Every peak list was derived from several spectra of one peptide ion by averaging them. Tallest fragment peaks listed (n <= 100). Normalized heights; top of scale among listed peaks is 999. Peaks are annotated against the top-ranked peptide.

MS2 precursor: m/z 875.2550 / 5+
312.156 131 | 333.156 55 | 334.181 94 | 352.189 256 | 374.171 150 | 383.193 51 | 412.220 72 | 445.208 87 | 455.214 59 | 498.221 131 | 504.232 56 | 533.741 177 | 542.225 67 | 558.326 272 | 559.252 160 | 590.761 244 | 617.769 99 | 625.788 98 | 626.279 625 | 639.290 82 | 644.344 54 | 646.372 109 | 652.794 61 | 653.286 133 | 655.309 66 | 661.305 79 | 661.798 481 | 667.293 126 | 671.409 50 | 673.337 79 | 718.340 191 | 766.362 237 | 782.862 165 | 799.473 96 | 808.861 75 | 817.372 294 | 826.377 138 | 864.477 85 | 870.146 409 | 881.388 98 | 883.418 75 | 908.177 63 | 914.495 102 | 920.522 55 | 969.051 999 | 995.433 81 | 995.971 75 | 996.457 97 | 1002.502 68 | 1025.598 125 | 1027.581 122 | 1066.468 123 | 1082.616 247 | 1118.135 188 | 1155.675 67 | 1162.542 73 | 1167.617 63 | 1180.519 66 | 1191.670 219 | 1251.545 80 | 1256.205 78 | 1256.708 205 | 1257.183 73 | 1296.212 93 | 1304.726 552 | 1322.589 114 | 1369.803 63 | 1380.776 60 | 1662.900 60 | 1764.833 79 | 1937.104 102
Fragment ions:
* 333.156 = int. FAN
* 374.171 = int. PEF
* 412.220 = int. PADK
* 445.208 = int. PEFA
* 455.214 = int. PVEE
* 498.221 = b8++
* 504.232 = b4+
* 533.741 = b9++
* 558.326 = y5+
* 559.252 = int. PEFAN
* 590.761 = b10++
* 617.769 = b11-NH3++
* 626.279 = b11++
* 646.372 = y17+++
* 652.794 = b12-H2O++
* 653.286 = b12-NH3++
* 661.798 = b12++
* 667.293 = b5+
* 671.409 = y6+
* 718.340 = b13++
* 766.362 = b6+
* 782.862 = b14++
* 799.473 = y7+
* 817.372 = b15-H2O++
* 826.377 = b15++
* 870.146 = y23+++
* 881.388 = b7+
* 914.495 = y8+
* 920.522 = y16++
* 969.051 = y17++
* 995.433 = b8+
* 995.971 = b18++
* 996.457 = b18++ M+1
* 1025.598 = y18++
* 1027.581 = y9+
* 1066.468 = b9+
* 1082.616 = y19++
* 1118.135 = y20++
* 1155.675 = y10+
* 1180.519 = b10+
* 1191.670 = y21++
* 1251.545 = b11+
* 1296.212 = y23-NH3++
* 1304.726 = y23++
* 1322.589 = b12+
* 1369.803 = y12+
* 1764.833 = b16+
* 1937.104 = y17+
Ranking:
  HHQTYVN[Deamidated]NANAALESLPEFANLPVEELITKLDQLPADKK: fairly high
  HHQTYVNN[Deamidated]ANAALESLPEFANLPVEELITKLDQLPADKK: very low
Same sequence; the site is what is uncertain.
Mods: deamidation on N7
Molecular formula: C195H307N51O63
Matched intensity: 81%
Species: Escherichia coli

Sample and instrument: Organism: Escherichia coli. The data were collected using HCD fragmentation.